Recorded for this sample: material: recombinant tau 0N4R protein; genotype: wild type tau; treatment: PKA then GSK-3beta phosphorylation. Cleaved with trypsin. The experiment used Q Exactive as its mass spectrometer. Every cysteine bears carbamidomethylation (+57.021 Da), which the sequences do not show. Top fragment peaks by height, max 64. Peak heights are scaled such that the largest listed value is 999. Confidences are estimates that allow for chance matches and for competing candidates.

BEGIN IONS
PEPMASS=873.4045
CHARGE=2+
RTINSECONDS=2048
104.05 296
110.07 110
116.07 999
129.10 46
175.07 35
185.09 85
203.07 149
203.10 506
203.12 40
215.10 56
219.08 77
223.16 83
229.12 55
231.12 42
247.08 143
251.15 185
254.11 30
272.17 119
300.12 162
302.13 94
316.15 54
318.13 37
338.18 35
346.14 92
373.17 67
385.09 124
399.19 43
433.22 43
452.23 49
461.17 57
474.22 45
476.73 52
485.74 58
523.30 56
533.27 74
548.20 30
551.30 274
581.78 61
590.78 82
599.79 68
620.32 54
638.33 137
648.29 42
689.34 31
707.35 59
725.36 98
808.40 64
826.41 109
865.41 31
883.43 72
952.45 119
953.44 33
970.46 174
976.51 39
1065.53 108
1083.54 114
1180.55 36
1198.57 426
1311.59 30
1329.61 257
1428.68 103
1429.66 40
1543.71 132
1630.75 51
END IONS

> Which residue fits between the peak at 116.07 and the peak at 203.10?
The distance between the peaks is 87.03, which fits the residue mass of serine (S), 87.03.

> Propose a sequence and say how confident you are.
HLSNVSSTGSIDMVDSP
Assignment confidence: 99%
Lower-ranked matches: n/a

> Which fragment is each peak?
* 116.07 = y1
* 203.10 = y2
* 318.13 = y3
* 251.15 = b2
* 338.18 = b3
* 452.23 = b4
* 551.30 = b5
* 638.33 = b6
* 725.36 = b7
* 826.41 = b8
* 883.43 = b9
* 970.46 = b10
* 485.74 = b10++
* 1083.54 = b11
* 1198.57 = b12
* 599.79 = b12++
* 1329.61 = b13
* 1428.68 = b14
* 1543.71 = b15
* 1630.75 = b16
* 185.09 = y2-H2O
* 300.12 = y3-H2O
* 399.19 = y4-H2O
* 620.32 = b6-H2O
* 707.35 = b7-H2O
* 808.40 = b8-H2O
* 865.41 = b9-H2O
* 952.45 = b10-H2O
* 953.44 = b10-NH3
* 476.73 = b10-H2O++
* 1065.53 = b11-H2O
* 590.78 = b12-H2O++
* 223.16 = a2
* 523.30 = a5
* 175.07 = internal SS
* 203.07 = internal DS
* 203.12 = internal MV-CO
* 215.10 = internal VD
* 219.08 = internal DM-CO
* 229.12 = internal ID
* 231.12 = internal MV
* 247.08 = internal DM
* 302.13 = internal VDS
* 316.15 = internal SID
* 346.14 = internal DMV
* 373.17 = internal GSID
* 461.17 = internal DMVD
* 104.05 = M immonium
* 110.07 = H immonium